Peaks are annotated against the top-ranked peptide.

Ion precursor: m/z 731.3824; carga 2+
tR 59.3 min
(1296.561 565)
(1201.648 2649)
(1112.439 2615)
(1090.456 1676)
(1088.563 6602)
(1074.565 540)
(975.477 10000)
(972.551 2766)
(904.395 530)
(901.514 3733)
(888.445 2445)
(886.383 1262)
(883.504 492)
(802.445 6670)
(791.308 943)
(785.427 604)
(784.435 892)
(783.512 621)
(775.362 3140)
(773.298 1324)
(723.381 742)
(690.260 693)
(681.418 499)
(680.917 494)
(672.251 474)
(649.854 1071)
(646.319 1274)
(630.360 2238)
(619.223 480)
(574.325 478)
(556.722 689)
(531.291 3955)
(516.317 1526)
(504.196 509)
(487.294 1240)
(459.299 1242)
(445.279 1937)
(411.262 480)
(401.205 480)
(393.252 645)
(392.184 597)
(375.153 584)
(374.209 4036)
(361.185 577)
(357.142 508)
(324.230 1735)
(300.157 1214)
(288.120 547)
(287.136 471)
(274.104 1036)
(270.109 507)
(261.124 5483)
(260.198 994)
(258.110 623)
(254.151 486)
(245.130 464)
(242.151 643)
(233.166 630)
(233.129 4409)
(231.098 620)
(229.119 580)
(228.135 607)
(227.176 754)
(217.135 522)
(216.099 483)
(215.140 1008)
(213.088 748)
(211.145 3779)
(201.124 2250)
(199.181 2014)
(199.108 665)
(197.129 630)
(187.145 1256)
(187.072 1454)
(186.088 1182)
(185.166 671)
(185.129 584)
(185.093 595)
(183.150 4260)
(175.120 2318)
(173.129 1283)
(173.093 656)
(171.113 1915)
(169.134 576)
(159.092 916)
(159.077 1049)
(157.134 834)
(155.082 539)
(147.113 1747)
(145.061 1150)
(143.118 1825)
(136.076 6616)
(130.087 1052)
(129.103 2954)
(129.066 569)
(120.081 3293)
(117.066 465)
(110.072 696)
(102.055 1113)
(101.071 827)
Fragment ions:
mz,ion
175.120,y1
361.185,y3
531.291,y5
646.319,y6
775.362,y7
888.445,y8
975.477,y9
1088.563,y10
1201.648,y11
649.854,y12++
261.124,b2
374.209,b3
487.294,b4
574.325,b5
287.136,y2-NH3
233.129,a2
459.299,a4
228.135,int GLG
300.157,int LGE
324.230,int PII
411.262,int PIIS
102.055,imm E
136.076,imm Y
Best hit: YPIISIEDGLGER
Estimated confidence: 99%
Formula: C65H104N16O22; Monoisotopic mass: 1460.7511 Da; Matched intensity: 41%; Measured neutral mass: 1460.750 Da

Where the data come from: Sample conditions: organism: mouse cecal microbiota; treatment: 100% U-13C glucose labelling; medium: deoxygenated M9 medium with 0.3 g/L sodium thioglycolate; setting: anaerobic incubation. Digestion: trypsin. The spectra come from Orbitrap Fusion Lumos, and fragmentation was by HCD.